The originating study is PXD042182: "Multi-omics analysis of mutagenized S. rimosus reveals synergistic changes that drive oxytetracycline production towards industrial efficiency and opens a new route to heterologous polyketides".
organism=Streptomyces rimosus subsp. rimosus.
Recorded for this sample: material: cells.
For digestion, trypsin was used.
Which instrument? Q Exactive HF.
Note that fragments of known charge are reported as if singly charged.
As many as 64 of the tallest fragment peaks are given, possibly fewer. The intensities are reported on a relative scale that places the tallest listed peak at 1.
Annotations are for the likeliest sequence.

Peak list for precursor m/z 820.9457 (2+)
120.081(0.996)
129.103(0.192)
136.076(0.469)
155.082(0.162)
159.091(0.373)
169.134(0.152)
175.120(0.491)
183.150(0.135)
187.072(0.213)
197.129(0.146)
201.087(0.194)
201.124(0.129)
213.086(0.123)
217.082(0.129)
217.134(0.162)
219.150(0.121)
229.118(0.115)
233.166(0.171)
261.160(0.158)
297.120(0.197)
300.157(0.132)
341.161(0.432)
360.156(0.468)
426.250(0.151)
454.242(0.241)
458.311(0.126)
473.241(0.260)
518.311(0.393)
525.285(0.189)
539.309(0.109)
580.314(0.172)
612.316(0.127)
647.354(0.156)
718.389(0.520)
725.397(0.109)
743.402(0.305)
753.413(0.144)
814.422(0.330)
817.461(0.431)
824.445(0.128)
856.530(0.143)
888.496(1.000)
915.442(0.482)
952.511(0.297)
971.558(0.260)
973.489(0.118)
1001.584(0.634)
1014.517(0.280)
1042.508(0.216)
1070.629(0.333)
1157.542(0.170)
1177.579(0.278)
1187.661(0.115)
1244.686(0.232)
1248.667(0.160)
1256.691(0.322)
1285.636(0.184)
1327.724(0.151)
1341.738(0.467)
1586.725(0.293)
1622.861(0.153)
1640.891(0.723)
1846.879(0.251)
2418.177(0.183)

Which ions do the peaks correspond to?
888.496 = y8, 120.081 = imm. F, 1640.891 = precursor, 1001.584 = y9, 718.389 = y6, 175.120 = y1, 1341.738 = y12, 341.161 = internal PGW, 817.461 = y7, 518.311 = y4, 159.091 = imm. W, 473.241 = internal EPFV, 1244.686 = y11, 187.072 = b2, 525.285 = internal PGWLA, 647.354 = y5, 300.157 = b3, 1187.661 = y10

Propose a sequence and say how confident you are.
EGLPGWLAVAEPFVR
Assignment confidence: firm, 99%
Not ruled out: none found